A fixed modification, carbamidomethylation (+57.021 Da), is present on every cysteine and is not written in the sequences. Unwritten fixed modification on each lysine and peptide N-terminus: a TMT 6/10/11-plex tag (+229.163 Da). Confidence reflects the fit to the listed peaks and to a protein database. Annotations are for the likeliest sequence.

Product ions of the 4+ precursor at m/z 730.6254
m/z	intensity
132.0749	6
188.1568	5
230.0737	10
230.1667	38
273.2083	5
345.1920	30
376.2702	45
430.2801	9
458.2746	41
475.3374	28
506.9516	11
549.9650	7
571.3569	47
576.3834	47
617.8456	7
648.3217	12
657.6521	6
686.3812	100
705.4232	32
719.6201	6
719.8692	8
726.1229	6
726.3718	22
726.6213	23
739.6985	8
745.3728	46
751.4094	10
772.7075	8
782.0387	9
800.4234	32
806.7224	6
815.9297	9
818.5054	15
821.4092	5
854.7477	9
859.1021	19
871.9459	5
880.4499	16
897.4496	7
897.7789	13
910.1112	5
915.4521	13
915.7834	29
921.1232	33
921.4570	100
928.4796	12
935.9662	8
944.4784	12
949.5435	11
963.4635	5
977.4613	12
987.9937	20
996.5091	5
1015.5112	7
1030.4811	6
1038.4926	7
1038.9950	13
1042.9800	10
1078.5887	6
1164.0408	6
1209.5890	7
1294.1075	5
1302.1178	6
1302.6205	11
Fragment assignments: {"y(1) +K": 376.2702, "y(2) +V": 475.3374, "y(3) +T": 576.3834, "y(4) +E": 705.4232, "y(5) +L": 818.5054, "y(6) +M": 949.5435, "y(7) +E": 1078.5887, "y(8)++ +R": 617.8456, "y(10)+++ +QR": 506.9516, "y(11)+++ +E": 549.9650, "y(14)++ +SQE": 996.5091, "y(16)+++ +NQ": 745.3728, "y(18)+++ +LD": 821.4092, "y(19)+++ +L": 859.1021, "b(1) +D": 345.1920, "b(2) +L": 458.2746, "b(3) +L": 571.3569, "b(4) +D": 686.3812, "b(5) +N": 800.4234, "b(6) +Q": 928.4796, "b(7) +S": 1015.5112, "b(13)++": 921.4570, "b(14)+++ +E": 657.6521, "b(17)+++ +MLE": 782.0387, "y(10)-NH3++": 751.4094, "y(11)-NH3++": 815.9297, "y(12)-NH3++": 880.4499, "y(13)-NH3++": 944.4784, "y(14)-NH3++": 987.9937, "b(14)-NH3++": 977.4613, "b(15)-NH3++": 1042.9800, "b(17)-NH3++": 1164.0408, "a(2)": 430.2801, "parent-H2O++++": 726.1229, "parent-NH3++++": 726.3718, "DN internal": 230.0737, "whole tag": 230.1667, "parent-NH3++++ isotope": 726.6213}
Suggested sequence: DLLDNQSQEEQRREMLETVK, 0.99
Modifications: only the fixed ones
Molecular formula: C116[13C]8H209N33[15N]2O43S
Calculated monoisotopic mass: 2918.5173 Da
Matched intensity: 78%
Backbone bonds with an ion: 17 of 19
From protein: Eukaryotic translation initiation factor 4 gamma 3 (Eif4g3, Q80XI3)
Protein positions: 1153-1172
Taxon: Mus musculus
Precursor neutral mass: 2918.472 Da
Order taken from the database: Q8-E9, Q11-R12

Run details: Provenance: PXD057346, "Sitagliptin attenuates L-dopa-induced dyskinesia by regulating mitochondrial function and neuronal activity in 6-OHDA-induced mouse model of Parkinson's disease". Material from Mus musculus was analysed. The sample: run type: fraction series; material: striatum; mixed conditions: vehicle + L-dopa and sitagliptin + L-dopa; fraction: fraction 09. Digestion protease: trypsin. The peptide ions were fragmented by HCD; the mass spectrometer was Orbitrap Exploris 240.